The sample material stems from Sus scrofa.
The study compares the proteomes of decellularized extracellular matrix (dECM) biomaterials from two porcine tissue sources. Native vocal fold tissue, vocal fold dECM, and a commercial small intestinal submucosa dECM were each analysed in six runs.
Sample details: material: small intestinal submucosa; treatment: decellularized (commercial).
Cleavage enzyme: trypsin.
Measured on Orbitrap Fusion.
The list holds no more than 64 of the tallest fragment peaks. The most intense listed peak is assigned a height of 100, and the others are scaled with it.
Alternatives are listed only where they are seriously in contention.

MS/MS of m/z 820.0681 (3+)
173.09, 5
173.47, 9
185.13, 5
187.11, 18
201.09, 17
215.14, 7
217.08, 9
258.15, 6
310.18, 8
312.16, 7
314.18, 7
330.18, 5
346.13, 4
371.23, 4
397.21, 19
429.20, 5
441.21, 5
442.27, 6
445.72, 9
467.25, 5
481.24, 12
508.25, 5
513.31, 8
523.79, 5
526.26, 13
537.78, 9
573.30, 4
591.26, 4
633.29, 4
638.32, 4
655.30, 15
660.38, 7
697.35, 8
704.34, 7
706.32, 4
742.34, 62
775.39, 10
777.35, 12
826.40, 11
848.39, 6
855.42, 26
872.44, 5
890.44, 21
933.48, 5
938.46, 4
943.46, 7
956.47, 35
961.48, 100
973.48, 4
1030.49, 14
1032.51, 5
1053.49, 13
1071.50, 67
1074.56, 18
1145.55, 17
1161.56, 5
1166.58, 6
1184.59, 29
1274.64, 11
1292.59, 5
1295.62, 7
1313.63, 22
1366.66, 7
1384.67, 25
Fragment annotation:
m/z 961.48: b9
m/z 1071.50: y9
m/z 742.34: y6
m/z 956.47: y8
m/z 1184.59: y10
m/z 855.42: y7
m/z 1384.67: y12
m/z 1313.63: y11
m/z 890.44: b8
m/z 397.21: y3
m/z 1074.56: b10
m/z 201.09: internal AE
m/z 655.30: y5
m/z 526.26: y4
m/z 1053.49: y9-H2O
m/z 481.24: b9²⁺
m/z 1274.64: b12
m/z 537.78: b10²⁺
m/z 445.72: b8²⁺
m/z 217.08: internal DT
m/z 513.31: b5
m/z 310.18: y2
m/z 660.38: b6
m/z 1295.62: y11-H2O
m/z 943.46: b9-H2O
m/z 215.14: internal TL
m/z 314.18: internal IAE
m/z 1366.66: y12-H2O
m/z 1166.58: y10-H2O
m/z 442.27: b4
m/z 258.15: internal AK(cm)
m/z 933.48: a9
m/z 429.20: internal AELD
m/z 173.09: internal AE-CO
m/z 508.25: y4-H2O
m/z 185.13: b2
m/z 346.13: internal SEE
m/z 573.30: b11²⁺
m/z 371.23: b3
m/z 938.46: y8-H2O
Call: LAK(cm)AAFDDAIAELDTLSEESYK
Estimated probability: 75%
Not ruled out: nothing close
Measured neutral mass: 2457.182 Da